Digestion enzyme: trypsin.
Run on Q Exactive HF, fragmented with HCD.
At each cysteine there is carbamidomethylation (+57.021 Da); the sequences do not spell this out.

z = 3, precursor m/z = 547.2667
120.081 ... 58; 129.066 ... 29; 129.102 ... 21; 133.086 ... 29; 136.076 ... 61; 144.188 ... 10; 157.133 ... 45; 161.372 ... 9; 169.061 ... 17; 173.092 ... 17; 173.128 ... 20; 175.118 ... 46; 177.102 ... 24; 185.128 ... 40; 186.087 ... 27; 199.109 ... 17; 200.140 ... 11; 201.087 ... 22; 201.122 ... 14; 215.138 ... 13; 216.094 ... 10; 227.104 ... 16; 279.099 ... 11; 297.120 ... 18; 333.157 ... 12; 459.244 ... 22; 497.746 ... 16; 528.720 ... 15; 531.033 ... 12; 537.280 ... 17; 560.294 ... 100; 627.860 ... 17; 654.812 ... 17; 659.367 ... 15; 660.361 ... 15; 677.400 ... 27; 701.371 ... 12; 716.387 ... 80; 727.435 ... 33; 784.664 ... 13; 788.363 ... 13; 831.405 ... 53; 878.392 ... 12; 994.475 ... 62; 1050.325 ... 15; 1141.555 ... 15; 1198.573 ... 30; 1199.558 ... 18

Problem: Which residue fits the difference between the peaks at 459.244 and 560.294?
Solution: That is a gap of 101.050, so it matches threonine (T) (residue mass 101.048).

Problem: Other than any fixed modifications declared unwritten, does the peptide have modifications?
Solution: No.

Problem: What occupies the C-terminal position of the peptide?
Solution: It is arginine (R).

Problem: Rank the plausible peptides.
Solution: LAEQGFYDGVTFHR, 0.99

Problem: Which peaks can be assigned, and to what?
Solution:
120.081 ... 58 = Imm-F; 129.066 ... 29 = n/a; 129.102 ... 21 = n/a; 133.086 ... 29 = n/a; 136.076 ... 61 = Imm-Y; 144.188 ... 10 = n/a; 157.133 ... 45 = a2+; 161.372 ... 9 = n/a; 169.061 ... 17 = n/a; 173.092 ... 17 = int AE-CO; 173.128 ... 20 = int VT-CO; 175.118 ... 46 = y1+; 177.102 ... 24 = n/a; 185.128 ... 40 = b2+; 186.087 ... 27 = int QG; 199.109 ... 17 = n/a; 200.140 ... 11 = n/a; 201.087 ... 22 = int AE; 201.122 ... 14 = int VT; 215.138 ... 13 = n/a; 216.094 ... 10 = n/a; 227.104 ... 16 = n/a; 279.099 ... 11 = int YD; 297.120 ... 18 = n/a; 333.157 ... 12 = int QGF; 459.244 ... 22 = y3+; 497.746 ... 16 = y8++; 528.720 ... 15 = n/a; 531.033 ... 12 = n/a; 537.280 ... 17 = n/a; 560.294 ... 100 = y4+; 627.860 ... 17 = n/a; 654.812 ... 17 = y11-H2O++; 659.367 ... 15 = y5+; 660.361 ... 15 = n/a; 677.400 ... 27 = n/a; 701.371 ... 12 = n/a; 716.387 ... 80 = y6+; 727.435 ... 33 = n/a; 784.664 ... 13 = n/a; 788.363 ... 13 = n/a; 831.405 ... 53 = y7+; 878.392 ... 12 = n/a; 994.475 ... 62 = y8+; 1050.325 ... 15 = n/a; 1141.555 ... 15 = y9+; 1198.573 ... 30 = y10+; 1199.558 ... 18 = n/a

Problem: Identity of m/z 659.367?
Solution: The peak at m/z 659.367 is y5+: the last 5 residues (VTFHR), charge 1+.